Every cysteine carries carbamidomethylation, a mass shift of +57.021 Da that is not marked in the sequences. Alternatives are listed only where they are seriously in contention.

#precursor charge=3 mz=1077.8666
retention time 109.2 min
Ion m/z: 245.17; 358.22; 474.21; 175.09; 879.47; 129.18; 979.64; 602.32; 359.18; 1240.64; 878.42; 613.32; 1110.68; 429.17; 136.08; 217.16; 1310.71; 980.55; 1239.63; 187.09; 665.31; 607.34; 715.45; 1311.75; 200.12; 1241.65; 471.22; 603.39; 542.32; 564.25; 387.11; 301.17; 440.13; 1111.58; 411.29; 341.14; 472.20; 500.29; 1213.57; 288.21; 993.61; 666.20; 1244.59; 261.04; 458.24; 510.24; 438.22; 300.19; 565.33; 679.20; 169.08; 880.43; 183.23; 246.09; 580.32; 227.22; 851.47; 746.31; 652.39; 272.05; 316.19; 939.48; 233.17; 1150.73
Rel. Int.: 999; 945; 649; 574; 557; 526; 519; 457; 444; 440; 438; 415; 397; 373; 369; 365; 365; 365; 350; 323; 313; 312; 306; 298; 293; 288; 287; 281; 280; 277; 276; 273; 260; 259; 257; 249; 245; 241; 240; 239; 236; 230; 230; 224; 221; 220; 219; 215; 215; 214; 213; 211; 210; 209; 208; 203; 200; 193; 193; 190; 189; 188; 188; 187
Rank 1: DEIIAAMAQTAKPYFGDVAEMTYLQWLR
Estimated probability: 0.99
Modified residues: none | Calculated monoisotopic mass: 3230.5780 Da | Precursor mass error: -0.0 ppm | Backbone bonds with an ion: 16 of 27 | Protein's organism: Mycolicibacterium smegmatis | Order taken from the database: D1-E2, A8-V18
Explained peaks: 175.09 y1+; 288.21 y2+; 474.21 y3+; 602.32 y4+; 715.45 y5+; 878.42 y6+; 979.64 y7+; 1110.68 y8+; 1239.63 y9+; 1310.71 y10+; 1244.59 y21++; 245.17 b2+; 358.22 b3+; 471.22 b4+; 542.32 b5+; 613.32 b6+; 217.16 a2+; 136.08 imm Y; 980.55 y7+ iso1; 1111.58 y8+ iso1; 1311.75 y10+ iso1

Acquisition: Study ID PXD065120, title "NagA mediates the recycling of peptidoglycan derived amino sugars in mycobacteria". Sample from Mycolicibacterium smegmatis. Sample details: material: whole cells; medium: Middlebrook 7H9; time: mid-exponential phase (OD600 0.8); genotype: wild type. Peptides were produced with trypsin as the protease. Recorded on Orbitrap Fusion. Fragment tolerance: 0.5 m/z.